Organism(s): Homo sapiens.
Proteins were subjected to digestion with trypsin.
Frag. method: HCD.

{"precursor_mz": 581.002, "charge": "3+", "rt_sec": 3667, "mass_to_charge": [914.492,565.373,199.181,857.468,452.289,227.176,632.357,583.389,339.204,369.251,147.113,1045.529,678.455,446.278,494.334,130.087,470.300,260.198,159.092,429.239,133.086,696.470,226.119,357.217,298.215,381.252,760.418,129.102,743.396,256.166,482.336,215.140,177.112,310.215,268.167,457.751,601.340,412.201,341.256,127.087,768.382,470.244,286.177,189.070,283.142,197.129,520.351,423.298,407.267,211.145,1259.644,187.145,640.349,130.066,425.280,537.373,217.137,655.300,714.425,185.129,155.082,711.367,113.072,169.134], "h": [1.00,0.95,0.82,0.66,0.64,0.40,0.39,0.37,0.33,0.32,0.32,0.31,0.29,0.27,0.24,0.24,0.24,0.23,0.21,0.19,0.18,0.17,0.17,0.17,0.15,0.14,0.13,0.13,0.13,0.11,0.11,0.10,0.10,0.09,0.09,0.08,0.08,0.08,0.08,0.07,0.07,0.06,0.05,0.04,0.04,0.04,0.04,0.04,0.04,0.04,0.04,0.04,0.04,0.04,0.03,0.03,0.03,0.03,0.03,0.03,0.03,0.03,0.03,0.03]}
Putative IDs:
* IIAAITLMGPQWWLK (0.99)
Chemical formula: C85H133N19O18S
Share of listed intensity explained: 77%
Bond coverage: 13 of 14
From protein: E3 ubiquitin-protein ligase MARCHF6 (MARCHF6, O60337)
Residues: 772-786
Taxon: Homo sapiens
Peak annotations: 914.492 y7, 565.373 b6-H2O, 199.181 a2, 857.468 y6, 227.176 b2, 632.357 y4, 583.389 b6, 369.251 b4, 147.113 y1, 1045.529 y8, 678.455 b7-H2O, 446.278 y3, 130.087 y1-NH3, 260.198 y2, 159.092 W immonium, 429.239 y6(2+), 696.470 b7, 226.119 int(PQ), 357.217 int(AAIT), 298.215 b3, 760.418 y5, 129.102 y1-H2O, 743.396 y5-NH3, 256.166 int(IAA), 482.336 b5, 215.140 int(IT), 268.167 int(AIT-H2O), 457.751 y7(2+), 412.201 int(PQW), 341.256 a4, 127.087 int(GP-CO), 286.177 int(AIT), 189.070 int(MG), 283.142 int(GPQ), 197.129 int(IT-H2O), 187.145 int(IT-CO), 185.129 int(IA), 155.082 int(GP), 711.367 int(PQWWL)